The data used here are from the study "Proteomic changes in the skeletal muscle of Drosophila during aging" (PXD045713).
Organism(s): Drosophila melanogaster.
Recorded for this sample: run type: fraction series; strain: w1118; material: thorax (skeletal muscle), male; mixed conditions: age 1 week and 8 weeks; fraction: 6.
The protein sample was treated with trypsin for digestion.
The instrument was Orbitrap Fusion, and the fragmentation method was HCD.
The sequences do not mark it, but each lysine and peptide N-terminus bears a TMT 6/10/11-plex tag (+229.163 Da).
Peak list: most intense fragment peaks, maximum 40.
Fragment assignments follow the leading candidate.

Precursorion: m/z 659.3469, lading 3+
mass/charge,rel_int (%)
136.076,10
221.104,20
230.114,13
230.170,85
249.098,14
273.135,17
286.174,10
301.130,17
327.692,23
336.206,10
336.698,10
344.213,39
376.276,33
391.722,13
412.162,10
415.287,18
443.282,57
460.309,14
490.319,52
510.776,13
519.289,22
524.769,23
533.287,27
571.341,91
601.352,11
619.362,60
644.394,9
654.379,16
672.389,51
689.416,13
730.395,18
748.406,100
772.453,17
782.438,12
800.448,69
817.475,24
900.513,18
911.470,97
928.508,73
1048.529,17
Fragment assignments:
- 748.406: y4
- 911.470: y5
- 571.341: b3
- 230.170: whole tag
- 928.508: b6
- 800.448: b5
- 619.362: y3
- 443.282: b2
- 490.319: y2
- 672.389: b4
- 344.213: b1
- 376.276: y1
- 533.287: b7++
- 524.769: y6++
- 730.395: y4-H2O
- 415.287: a2
- 900.513: a6
- 1048.529: y6
- 273.135: int. HY-CO
- 772.453: a5
- 301.130: int. HY
- 654.379: b4-H2O
- 230.114: int. QT
- 782.438: b5-H2O
- 601.352: y3-H2O
- 136.076: Y immonium
- 644.394: a4
Interpretation: NVQTQQHYEENK, probability 0.99
Modifications: only the fixed ones
Molecular formula: C79[13C]8H136N22[15N]2O28
Calculated monoisotopic mass: 1975.0165 Da
Mass error: +1.2 ppm
Backbone bonds with an ion: 11 of 11
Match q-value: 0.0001
Residues whose order the peaks leave open: none